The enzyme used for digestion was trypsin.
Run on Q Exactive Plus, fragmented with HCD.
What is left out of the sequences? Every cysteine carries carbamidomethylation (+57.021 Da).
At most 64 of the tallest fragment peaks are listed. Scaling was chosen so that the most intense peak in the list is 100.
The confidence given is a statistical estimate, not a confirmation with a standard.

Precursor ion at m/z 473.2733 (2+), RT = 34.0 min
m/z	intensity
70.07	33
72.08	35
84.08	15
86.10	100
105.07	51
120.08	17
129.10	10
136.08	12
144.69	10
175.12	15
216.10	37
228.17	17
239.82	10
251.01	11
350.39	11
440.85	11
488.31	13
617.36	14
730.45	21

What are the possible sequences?
- SQLESLIR (prob. 99%)

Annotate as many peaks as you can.
86.10 -> immonium L/I, 175.12 -> y1, 216.10 -> b2, 488.31 -> y4, 617.36 -> y5, 730.45 -> y6

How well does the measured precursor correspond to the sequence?
With a calculated m/z of 473.2718, the error comes to +3.1 ppm.

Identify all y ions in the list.
y1, y4, y5 and y6.

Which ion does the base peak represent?
mz=86.10; ion=immonium L/I; description=the immonium ion of leucine or isoleucine